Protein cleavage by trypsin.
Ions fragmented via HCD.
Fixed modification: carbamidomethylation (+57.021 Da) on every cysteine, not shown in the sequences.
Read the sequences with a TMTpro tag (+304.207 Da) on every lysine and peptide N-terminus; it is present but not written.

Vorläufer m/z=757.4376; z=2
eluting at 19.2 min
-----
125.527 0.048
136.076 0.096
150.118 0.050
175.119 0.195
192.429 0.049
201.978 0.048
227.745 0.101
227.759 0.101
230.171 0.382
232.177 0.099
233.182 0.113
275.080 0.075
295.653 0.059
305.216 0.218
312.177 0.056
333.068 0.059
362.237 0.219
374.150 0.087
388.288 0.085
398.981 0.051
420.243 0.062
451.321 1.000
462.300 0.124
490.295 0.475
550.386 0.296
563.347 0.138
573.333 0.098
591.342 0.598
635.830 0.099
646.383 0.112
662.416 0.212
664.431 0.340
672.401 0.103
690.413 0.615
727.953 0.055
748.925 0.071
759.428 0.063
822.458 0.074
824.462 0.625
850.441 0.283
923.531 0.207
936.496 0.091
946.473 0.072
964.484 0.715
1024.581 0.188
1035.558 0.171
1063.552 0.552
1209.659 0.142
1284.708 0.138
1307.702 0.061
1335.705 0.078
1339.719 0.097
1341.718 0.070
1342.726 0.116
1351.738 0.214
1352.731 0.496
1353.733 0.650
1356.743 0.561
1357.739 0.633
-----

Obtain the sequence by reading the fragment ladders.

The precursor at m/z 757.4376, charge 2+, has a neutral mass of 1512.861 Da.

In the y series, reading runs from the C-terminus and begins at water plus a proton (19.018):
y1 451.321: +432.303 = K(+304.21)
y2 550.386: +99.065 = V
y3 664.431: +114.045 = N
y4 824.462: +160.031 = C(+57.02)
y5 923.531: +99.069 = V
y6 1024.581: +101.050 = T
MH+ minus the last y ion: 489.29 = tentatively A + N, or G + Q, after taking off the terminal +304.21, order unknown

b-ion ladder, read starting at the N-terminus, from a single proton (1.007):
b1 362.237: +361.230 = G with the terminal +304.21
b2 490.295: +128.058 = Q
b3 591.342: +101.047 = T
b4 690.413: +99.071 = V
b5 850.441: +160.028 = C(+57.02)
b6 964.484: +114.043 = N
b7 1063.552: +99.068 = V
Going from the last b ion to the whole peptide (MH+ minus water): 432.31 = K(+304.21)

Match = GQTVCNVK, mass (calc.) = 1512.858 Da.

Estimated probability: 99%
Fragment matches: 451.321 y1, 550.386 y2, 664.431 y3, 824.462 y4, 923.531 y5, 1024.581 y6, 362.237 b1, 490.295 b2, 591.342 b3, 690.413 b4, 850.441 b5, 964.484 b6, 1063.552 b7, 573.333 b3-H2O, 672.401 b4-H2O, 946.473 b6-H2O, 462.300 a2, 563.347 a3, 662.416 a4, 936.496 a6, 1035.558 a7, 748.925 parent-NH3++, 275.080 internal-CN, 374.150 internal-VCN, 305.216 intact tag